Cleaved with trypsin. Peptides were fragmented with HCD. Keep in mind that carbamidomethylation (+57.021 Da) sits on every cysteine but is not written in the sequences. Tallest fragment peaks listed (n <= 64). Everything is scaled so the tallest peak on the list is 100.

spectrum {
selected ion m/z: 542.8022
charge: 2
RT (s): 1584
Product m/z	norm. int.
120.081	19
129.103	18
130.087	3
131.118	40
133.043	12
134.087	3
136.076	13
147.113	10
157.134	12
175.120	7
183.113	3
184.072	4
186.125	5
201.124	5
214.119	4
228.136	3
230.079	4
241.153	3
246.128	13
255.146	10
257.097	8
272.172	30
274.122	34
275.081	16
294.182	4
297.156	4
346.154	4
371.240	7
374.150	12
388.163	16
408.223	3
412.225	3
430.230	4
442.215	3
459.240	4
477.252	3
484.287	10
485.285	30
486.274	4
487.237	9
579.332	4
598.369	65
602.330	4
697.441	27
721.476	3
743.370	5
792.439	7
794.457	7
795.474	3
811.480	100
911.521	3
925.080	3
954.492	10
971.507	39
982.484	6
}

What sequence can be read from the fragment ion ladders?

The neutral mass calculated from the precursor m/z 542.8022 and charge 2+ is 1083.590 Da.

y-ion ladder, read starting at the C-terminus, from H2O plus a proton (19.018):
y1 175.120: +156.102 = R
y2 272.172: +97.052 = P
y3 371.240: +99.068 = V
y4 485.285: +114.045 = N
y5 598.369: +113.084 = L/I
y6 697.441: +99.072 = V
y7 811.480: +114.039 = N
y8 971.507: +160.027 = C(+57.02)
Step from the last y ion to MH+: 113.09 = L/I

Start at 1.007 (a proton) and follow the b series from the N-terminus:
b2 274.122: +273.115 = a gap that could be C(+57.02) + L/I, or S + W
b3 388.163: +114.041 = N
b4 487.237: +99.074 = V

Calculated mass 1083.586 Da; matched peptide ICNVLNVPR. Telling L from I takes more than these masses.

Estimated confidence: 99%
Fragment ions: 175.120: y1, 272.172: y2, 371.240: y3, 485.285: y4, 598.369: y5, 697.441: y6, 811.480: y7, 971.507: y8, 274.122: b2, 388.163: b3, 487.237: b4, 255.146: y2-NH3, 794.457: y7-NH3, 954.492: y8-NH3, 246.128: a2, 459.240: a4, 186.125: internal-NV-CO, 214.119: internal-NV, 228.136: internal-LN, 275.081: internal-CN, 374.150: internal-CNV, 133.043: imm(C(cam))